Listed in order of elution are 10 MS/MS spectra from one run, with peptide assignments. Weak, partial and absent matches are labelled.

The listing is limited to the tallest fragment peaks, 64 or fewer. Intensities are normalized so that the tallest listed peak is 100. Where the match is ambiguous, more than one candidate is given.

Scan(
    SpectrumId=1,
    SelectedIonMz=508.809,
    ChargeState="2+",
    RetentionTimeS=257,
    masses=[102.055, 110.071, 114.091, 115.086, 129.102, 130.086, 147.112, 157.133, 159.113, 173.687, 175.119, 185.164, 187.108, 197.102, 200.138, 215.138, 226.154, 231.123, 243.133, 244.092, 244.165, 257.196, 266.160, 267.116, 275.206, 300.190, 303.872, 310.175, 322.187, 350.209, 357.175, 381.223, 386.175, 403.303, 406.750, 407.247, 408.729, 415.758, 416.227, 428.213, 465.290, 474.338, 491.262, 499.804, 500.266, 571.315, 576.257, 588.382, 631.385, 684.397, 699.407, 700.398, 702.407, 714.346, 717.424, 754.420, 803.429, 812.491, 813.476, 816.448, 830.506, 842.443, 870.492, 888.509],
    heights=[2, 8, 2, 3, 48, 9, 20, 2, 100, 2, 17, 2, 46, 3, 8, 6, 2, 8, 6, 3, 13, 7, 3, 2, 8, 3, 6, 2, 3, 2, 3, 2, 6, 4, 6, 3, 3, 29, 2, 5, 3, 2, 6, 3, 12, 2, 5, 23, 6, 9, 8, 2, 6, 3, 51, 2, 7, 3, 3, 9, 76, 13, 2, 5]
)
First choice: SVIENAKKK [confident]
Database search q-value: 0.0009 | Source protein: MICOS complex subunit MIC60 (IMMT, Q16891) | Precursor neutral mass: 1015.603 Da
Fragment ions: 102.055 E immonium, 129.102 y_1-H2O, 130.086 y_1-NH3, 147.112 y_1, 159.113 a_2, 187.108 b_2, 200.138 internal AK, 215.138 internal IE-CO, 243.133 internal IE, 244.092 internal EN, 257.196 y_2-H2O, 275.206 y_2, 300.190 b_3, 350.209 y_6-H2O++, 357.175 internal IEN, 403.303 y_3, 406.750 y_7-H2O++, 407.247 y_7-NH3++, 415.758 y_7++, 428.213 internal IENA, 465.290 y_8++, 474.338 y_4, 499.804 prec-H2O++, 588.382 y_5, 699.407 y_6-H2O, 700.398 y_6-NH3, 717.424 y_6, 812.491 y_7-H2O, 813.476 y_7-NH3, 830.506 y_7, 870.492 b_8

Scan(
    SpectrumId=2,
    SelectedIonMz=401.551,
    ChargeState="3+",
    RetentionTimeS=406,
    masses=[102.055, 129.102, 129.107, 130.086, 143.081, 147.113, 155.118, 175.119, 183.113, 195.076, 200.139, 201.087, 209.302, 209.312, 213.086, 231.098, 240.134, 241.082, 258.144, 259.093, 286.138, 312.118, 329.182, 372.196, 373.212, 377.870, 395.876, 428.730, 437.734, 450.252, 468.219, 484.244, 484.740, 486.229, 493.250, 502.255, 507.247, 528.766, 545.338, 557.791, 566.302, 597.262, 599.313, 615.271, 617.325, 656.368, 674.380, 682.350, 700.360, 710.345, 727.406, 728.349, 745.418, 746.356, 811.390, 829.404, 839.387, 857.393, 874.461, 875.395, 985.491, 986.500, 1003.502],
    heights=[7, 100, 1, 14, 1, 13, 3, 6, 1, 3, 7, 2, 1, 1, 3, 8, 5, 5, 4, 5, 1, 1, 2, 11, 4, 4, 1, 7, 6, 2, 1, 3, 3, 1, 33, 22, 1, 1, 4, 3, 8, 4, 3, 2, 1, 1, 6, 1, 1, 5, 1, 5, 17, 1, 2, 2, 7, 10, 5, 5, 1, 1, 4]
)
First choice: AKEEAERLEK [confident]
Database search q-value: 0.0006 | Source protein: Radixin (RDX, P35241) | Precursor neutral mass: 1201.631 Da
Fragment ions: 102.055 E immonium, 129.102 y_1-H2O, 130.086 y_1-NH3, 147.113 y_1, 183.113 b_2-NH3, 200.139 b_2, 201.087 internal EA, 231.098 internal EE-CO, 241.082 internal EE-H2O, 258.144 y_2-H2O, 259.093 internal EE, 329.182 b_3, 373.212 y_6++, 377.870 y_9+++, 395.876 prec-NH3+++, 428.730 y_7-H2O++, 437.734 y_7++, 486.229 internal EAER, 493.250 y_8-H2O++, 502.255 y_8++, 528.766 b_9++, 545.338 y_4, 557.791 y_9-NH3++, 566.302 y_9++, 656.368 y_5-H2O, 674.380 y_5, 727.406 y_6-H2O, 745.418 y_6, 874.461 y_7, 985.491 y_8-H2O, 986.500 y_8-H2O iso1, 1003.502 y_8

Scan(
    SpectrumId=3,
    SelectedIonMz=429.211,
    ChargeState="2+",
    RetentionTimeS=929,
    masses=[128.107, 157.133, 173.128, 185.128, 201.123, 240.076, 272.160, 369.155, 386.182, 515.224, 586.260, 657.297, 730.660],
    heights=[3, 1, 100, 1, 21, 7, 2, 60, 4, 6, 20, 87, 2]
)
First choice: SLATYM[+15.9949]R [possible]
Precursor neutral mass: 856.407 Da
Fragment ions: 157.133 internal LA-CO, 173.128 a_2, 185.128 internal LA, 201.123 b_2, 272.160 b_3, 586.260 y_4, 657.297 y_5

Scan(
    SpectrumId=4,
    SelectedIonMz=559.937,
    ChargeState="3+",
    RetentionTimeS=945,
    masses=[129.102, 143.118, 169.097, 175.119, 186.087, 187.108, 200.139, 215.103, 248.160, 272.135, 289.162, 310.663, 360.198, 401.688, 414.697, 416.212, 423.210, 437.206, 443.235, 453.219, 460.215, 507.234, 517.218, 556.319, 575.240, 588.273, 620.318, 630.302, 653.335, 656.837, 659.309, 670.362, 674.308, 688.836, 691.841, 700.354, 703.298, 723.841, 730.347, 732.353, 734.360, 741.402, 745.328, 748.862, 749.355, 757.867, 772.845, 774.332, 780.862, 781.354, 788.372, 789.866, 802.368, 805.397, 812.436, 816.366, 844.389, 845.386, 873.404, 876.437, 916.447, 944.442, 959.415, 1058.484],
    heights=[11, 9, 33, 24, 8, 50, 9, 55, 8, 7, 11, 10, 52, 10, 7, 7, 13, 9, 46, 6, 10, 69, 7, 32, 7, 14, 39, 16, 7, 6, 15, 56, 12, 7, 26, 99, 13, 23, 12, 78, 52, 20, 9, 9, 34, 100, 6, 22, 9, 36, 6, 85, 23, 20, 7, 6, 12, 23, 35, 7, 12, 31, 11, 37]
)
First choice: VDSTRDQAANLM[+15.9949]ANR [confident]
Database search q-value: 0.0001 | Source protein: Dystrophin (DMD, P11532) | Precursor neutral mass: 1676.789 Da
Fragment ions: 175.119 y_1, 186.087 internal AN, 187.108 a_2, 215.103 b_2, 272.135 y_2-NH3, 289.162 y_2, 310.663 y_5++, 360.198 y_3, 401.688 b_7++, 437.206 b_8++, 443.235 y_4-CH4SO, 460.215 internal DSTR, 507.234 y_4, 556.319 y_5-CH4SO, 620.318 y_5, 656.837 y_12-CH4SO++, 670.362 y_6-CH4SO, 674.308 b_6, 688.836 y_12++, 700.354 y_13-CH4SO++, 723.841 y_13-NH3++, 732.353 y_13++, 734.360 y_6, 741.402 y_7-CH4SO, 757.867 y_14-CH4SO++, 780.862 y_14-H2O++, 781.354 y_14-NH3++, 788.372 y_7-NH3, 789.866 y_14++, 802.368 b_7, 805.397 y_7, 812.436 y_8-CH4SO, 873.404 b_8, 876.437 y_8, 916.447 a_9, 944.442 b_9, 1058.484 b_10

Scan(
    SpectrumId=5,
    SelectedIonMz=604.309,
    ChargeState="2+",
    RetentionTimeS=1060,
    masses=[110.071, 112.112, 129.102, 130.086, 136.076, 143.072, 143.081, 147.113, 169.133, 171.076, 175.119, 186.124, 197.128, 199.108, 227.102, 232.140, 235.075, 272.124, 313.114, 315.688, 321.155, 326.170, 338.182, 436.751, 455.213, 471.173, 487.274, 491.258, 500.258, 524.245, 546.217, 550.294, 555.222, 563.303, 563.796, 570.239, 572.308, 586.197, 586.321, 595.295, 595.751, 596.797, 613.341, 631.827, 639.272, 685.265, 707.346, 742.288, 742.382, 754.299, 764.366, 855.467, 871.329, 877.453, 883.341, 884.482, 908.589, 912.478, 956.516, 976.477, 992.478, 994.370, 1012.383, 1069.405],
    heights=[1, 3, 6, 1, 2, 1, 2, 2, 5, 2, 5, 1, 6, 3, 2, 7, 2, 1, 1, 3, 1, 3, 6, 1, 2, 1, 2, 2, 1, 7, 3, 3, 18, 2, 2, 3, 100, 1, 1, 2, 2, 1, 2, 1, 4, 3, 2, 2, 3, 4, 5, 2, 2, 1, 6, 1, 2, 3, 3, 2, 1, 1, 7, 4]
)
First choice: SM[+15.9949]TLEIREGR [probable]
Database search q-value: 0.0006 | Source protein: Succinate dehydrogenase [ubiquinone] flavoprotein subunit, mitochondrial (SDHA, P31040) | Precursor neutral mass: 1206.603 Da
Fragment ions: 171.076 b_2-CH4SO, 175.119 y_1, 232.140 y_2, 235.075 b_2, 272.124 b_3-CH4SO, 315.688 y_5++, 436.751 y_7++, 487.274 y_8++, 500.258 y_4-NH3, 572.308 prec-CH4SO++, 613.341 y_5-NH3, 742.382 y_6-NH3, 855.467 y_7-NH3, 912.478 b_8-CH4SO, 956.516 y_8-NH3, 976.477 b_8

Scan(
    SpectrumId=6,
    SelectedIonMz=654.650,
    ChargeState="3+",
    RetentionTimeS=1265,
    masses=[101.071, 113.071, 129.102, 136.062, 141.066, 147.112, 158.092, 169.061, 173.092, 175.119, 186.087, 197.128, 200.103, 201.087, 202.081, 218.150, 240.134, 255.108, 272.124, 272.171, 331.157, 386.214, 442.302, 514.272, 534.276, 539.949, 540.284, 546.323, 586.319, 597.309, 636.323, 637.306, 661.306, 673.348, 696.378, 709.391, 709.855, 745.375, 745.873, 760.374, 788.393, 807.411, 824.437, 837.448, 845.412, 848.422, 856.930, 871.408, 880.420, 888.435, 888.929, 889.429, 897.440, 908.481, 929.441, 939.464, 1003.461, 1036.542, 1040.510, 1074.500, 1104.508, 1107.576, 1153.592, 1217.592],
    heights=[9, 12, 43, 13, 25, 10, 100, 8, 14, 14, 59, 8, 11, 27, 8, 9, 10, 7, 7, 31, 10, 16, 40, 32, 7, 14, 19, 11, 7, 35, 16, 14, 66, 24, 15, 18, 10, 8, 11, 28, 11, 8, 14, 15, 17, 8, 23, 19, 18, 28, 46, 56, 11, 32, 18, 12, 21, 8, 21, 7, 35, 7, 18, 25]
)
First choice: NASNTEKLTDQVM[+15.9949]QNPR [confident]
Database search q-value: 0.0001 | Source protein: Nucleosome assembly protein 1-like 4 (NAP1L4, Q99733) | Precursor neutral mass: 1960.928 Da
Fragment ions: 101.071 Q immonium, 158.092 a_2, 169.061 b_2-NH3, 175.119 y_1, 186.087 b_2, 202.081 internal SN, 255.108 b_3-H2O, 272.171 y_2, 331.157 y_5++, 386.214 y_3, 514.272 y_4, 597.309 y_5-CH4SO, 661.306 y_5, 673.348 y_11++, 696.378 y_6-CH4SO, 760.374 y_6, 788.393 y_13++, 824.437 y_7-CH4SO, 845.412 y_14++, 856.930 y_15-CH4SO++, 871.408 y_7-NH3, 880.420 y_15-NH3++, 888.435 y_7, 888.929 y_15++, 889.429 y_15++ iso1, 939.464 y_8-CH4SO, 1003.461 y_8, 1040.510 y_9-CH4SO, 1074.500 b_10, 1104.508 y_9, 1153.592 y_10-CH4SO, 1217.592 y_10
Apparently also in the isolation window: AEAQAQYSAAVAK, charge 2, m/z 654.33; its peaks: 147.112 y_1, 201.087 b_2, 218.150 y_2, 272.124 b_3, 546.323 y_6, 709.391 y_7, 837.448 y_8, 908.481 y_9, 1036.542 y_10, 1107.576 y_11

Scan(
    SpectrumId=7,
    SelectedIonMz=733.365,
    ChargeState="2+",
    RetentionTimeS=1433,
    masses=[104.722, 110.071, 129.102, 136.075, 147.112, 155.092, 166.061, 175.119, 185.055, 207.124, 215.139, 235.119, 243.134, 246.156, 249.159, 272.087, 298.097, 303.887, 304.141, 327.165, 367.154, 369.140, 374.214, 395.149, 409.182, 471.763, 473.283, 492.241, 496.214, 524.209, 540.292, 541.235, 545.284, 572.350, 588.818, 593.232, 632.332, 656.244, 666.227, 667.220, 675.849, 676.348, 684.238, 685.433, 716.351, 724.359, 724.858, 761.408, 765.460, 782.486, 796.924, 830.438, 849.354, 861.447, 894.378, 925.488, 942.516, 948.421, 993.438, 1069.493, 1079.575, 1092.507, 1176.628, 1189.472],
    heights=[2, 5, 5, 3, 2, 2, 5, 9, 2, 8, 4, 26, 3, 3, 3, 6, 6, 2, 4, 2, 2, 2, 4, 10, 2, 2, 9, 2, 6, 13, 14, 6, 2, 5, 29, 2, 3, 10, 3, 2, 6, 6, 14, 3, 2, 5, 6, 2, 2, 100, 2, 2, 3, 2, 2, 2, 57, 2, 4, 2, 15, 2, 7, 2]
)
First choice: DSSPHC[+57.0215]PLVVQAR [confident]
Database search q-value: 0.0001 | Source protein: ADAMTS-like protein 4 (ADAMTSL4, Q6UY14) | Precursor neutral mass: 1464.715 Da
Fragment ions: 110.071 H immonium, 175.119 y_1, 185.055 b_2-H2O, 207.124 internal PH-CO, 235.119 internal PH, 246.156 y_2, 272.087 b_3-H2O, 298.097 internal HC[+57.0215], 369.140 b_4-H2O, 374.214 y_3, 395.149 internal PHC[+57.0215], 409.182 internal SSPH, 471.763 y_8++, 473.283 y_4, 496.214 a_5, 524.209 b_5, 540.292 y_9++, 572.350 y_5, 588.818 y_10++, 632.332 y_11++, 656.244 a_6, 666.227 b_6-H2O, 675.849 y_12++, 676.348 y_12++ iso1, 684.238 b_6, 685.433 y_6, 724.359 prec-H2O++, 724.858 prec-H2O++ iso1, 765.460 y_7-NH3, 782.486 y_7, 894.378 b_8, 925.488 y_8-NH3, 942.516 y_8, 993.438 b_9, 1079.575 y_9, 1092.507 b_10, 1176.628 y_10

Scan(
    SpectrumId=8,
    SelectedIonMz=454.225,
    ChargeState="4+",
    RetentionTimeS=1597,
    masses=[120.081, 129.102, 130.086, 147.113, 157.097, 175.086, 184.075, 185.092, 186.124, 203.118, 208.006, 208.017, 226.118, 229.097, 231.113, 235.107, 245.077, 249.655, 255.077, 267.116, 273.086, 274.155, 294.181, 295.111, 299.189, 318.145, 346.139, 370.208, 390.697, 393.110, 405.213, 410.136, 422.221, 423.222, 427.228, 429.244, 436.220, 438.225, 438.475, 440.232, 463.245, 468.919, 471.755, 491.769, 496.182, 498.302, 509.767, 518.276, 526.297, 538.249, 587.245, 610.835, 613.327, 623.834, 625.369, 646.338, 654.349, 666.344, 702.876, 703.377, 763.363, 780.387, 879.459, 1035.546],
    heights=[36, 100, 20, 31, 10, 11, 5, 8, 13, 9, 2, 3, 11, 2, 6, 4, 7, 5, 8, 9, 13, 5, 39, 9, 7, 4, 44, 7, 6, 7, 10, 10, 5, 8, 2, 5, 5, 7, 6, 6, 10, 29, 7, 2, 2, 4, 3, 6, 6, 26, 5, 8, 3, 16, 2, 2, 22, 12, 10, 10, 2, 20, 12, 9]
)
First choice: M[+15.9949]FDPSGKGVVNKDEFK [confident]
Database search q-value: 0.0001 | Source protein: Myosin regulatory light chain 2, atrial isoform (MYL7, Q01449) | Precursor neutral mass: 1812.871 Da
Fragment ions: 120.081 F immonium, 129.102 y_1-H2O, 130.086 y_1-NH3, 147.113 y_1, 157.097 internal GV, 185.092 internal PS, 186.124 internal GK, 231.113 b_2-CH4SO, 245.077 internal DE, 267.116 a_2, 294.181 y_2, 295.111 b_2, 346.139 b_3-CH4SO, 370.208 internal PSGK, 390.697 y_6++, 405.213 y_3-H2O, 410.136 b_3, 423.222 y_3, 427.228 internal PSGKG, 438.225 prec-CH4SO++++, 438.475 prec-CH4SO++++ iso1, 440.232 y_7++, 468.919 y_13+++, 509.767 y_9-NH3++, 518.276 y_9++, 526.297 internal PSGKGV, 538.249 y_4, 587.245 b_6-CH4SO, 610.835 y_11++, 654.349 y_12++, 666.344 y_5, 702.876 y_13++, 703.377 y_13++ iso1, 763.363 y_6-NH3, 780.387 y_6, 879.459 y_7, 1035.546 y_9

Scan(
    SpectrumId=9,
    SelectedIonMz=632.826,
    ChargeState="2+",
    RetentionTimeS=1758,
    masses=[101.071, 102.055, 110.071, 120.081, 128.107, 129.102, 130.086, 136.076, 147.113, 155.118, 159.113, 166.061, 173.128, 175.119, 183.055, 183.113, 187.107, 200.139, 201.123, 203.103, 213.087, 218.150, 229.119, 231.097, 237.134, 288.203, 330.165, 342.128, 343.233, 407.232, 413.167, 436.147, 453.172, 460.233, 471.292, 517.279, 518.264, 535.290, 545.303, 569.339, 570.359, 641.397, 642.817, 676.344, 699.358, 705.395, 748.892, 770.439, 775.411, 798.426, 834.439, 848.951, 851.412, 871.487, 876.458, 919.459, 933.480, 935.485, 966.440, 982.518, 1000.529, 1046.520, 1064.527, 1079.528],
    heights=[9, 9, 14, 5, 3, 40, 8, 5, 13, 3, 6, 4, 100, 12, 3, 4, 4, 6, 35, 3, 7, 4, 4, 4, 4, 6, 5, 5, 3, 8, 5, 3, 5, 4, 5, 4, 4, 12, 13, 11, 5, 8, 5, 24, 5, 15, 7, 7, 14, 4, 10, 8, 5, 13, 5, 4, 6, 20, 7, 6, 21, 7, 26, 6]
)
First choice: TVETEAVQM[+15.9949]LK [confident]
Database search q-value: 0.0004 | Source protein: Serine/threonine-protein phosphatase 2A 56 kDa regulatory subunit delta isoform (PPP2R5D, Q14738) | Precursor neutral mass: 1263.637 Da
Fragment ions: 101.071 Q immonium, 102.055 E immonium, 129.102 y_1-H2O, 130.086 y_1-NH3, 147.113 y_1, 173.128 a_2, 183.113 b_2-H2O, 201.123 b_2, 203.103 internal ET-CO, 213.087 internal ET-H2O, 229.119 internal VE, 231.097 internal ET, 330.165 b_3, 343.233 y_3-CH4SO, 407.232 y_3, 471.292 y_4-CH4SO, 517.279 y_4-H2O, 518.264 y_4-NH3, 535.290 y_4, 570.359 y_5-CH4SO, 641.397 y_6-CH4SO, 705.395 y_6, 770.439 y_7-CH4SO, 834.439 y_7, 871.487 y_8-CH4SO, 935.485 y_8, 1000.529 y_9-CH4SO, 1046.520 y_9-H2O, 1064.527 y_9

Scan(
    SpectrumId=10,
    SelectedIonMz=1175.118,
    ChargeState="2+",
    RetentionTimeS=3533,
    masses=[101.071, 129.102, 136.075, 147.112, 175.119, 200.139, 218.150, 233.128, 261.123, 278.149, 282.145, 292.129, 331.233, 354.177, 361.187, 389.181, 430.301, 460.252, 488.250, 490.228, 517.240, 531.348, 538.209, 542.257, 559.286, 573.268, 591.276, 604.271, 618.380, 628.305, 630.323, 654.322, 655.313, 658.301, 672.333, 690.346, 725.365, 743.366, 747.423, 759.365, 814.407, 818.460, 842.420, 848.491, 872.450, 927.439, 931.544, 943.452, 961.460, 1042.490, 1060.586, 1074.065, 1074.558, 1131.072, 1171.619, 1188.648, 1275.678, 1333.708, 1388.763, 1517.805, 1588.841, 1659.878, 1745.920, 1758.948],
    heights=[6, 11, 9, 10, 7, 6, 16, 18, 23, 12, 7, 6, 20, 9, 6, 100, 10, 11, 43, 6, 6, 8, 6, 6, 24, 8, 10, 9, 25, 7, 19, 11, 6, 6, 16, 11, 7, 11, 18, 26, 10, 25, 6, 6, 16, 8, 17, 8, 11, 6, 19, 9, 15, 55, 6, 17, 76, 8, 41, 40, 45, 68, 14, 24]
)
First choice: TTPYQVAAEISQELAESTVIAK [confident]
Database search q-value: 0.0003 | Source protein: Threonine--tRNA ligase 2, cytoplasmic (TARS3, A2RTX5) | Precursor neutral mass: 2348.221 Da
Fragment ions: 101.071 Q immonium, 129.102 y_1-H2O, 136.075 Y immonium, 147.112 y_1, 200.139 y_2-H2O, 218.150 y_2, 233.128 internal PY-CO, 261.123 internal PY, 282.145 b_3-H2O, 292.129 internal YQ, 331.233 y_3, 389.181 internal PYQ, 430.301 y_4, 488.250 internal PYQV, 490.228 internal TPYQ, 531.348 y_5, 559.286 internal PYQVA, 573.268 b_5-H2O, 591.276 b_5, 618.380 y_6, 630.323 internal PYQVAA, 672.333 b_6-H2O, 690.346 b_6, 743.366 b_7-H2O, 747.423 y_7, 814.407 b_8-H2O, 818.460 y_8, 931.544 y_9, 943.452 b_9-H2O, 961.460 b_9, 1060.586 y_10, 1074.065 y_20++, 1074.558 y_20++ iso1, 1171.619 y_11-NH3, 1188.648 y_11, 1275.678 y_12, 1388.763 y_13, 1517.805 y_14, 1588.841 y_15, 1659.878 y_16, 1758.948 y_17

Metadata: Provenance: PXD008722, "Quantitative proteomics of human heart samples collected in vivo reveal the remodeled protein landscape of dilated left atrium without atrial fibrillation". The biological source of the sample is Homo sapiens. Tissue homogenized, TCA precipitated, reduced/alkylated, Lys-C/trypsin in-solution digest, C18 SepPak desalting, high-pH reversed-phase prefractionation into 12 fractions; nano-LC C18 1 h gradient, Q Exactive HF, positive ESI, data-dependent Top12 HCD. Conditions of this sample: material: right atrium biopsy; clinical group: mitral valve regurgitation; fraction: 4. The sample was digested using trypsin. Ion dissociation was performed by HCD.